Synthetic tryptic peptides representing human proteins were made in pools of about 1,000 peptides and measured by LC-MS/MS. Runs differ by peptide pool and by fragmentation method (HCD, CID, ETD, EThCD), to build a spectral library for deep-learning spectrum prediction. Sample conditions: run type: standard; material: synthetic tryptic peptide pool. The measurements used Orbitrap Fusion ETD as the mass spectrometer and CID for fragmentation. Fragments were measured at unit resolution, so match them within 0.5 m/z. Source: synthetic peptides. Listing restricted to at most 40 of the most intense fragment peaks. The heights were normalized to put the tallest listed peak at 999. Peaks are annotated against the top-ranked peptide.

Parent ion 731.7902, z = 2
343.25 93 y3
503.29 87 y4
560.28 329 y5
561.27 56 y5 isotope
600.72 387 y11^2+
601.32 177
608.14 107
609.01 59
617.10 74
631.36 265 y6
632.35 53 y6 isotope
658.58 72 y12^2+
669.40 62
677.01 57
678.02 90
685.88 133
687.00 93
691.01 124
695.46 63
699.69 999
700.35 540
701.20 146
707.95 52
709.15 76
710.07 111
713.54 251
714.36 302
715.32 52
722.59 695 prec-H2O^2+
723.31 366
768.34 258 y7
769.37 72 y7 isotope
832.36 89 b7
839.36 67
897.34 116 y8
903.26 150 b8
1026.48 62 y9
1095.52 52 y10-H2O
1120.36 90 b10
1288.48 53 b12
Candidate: M[+15.9949]DSSEEHAGC[+57.0215]PAR
Estimated confidence: secure
Other possibilities: none found
Mods: oxidation on M1 and carbamidomethylation on C10
Theoretical neutral mass: 1461.5613 Da
Matched intensity: 43%
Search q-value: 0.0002
Stretches of unproven order: P11-A12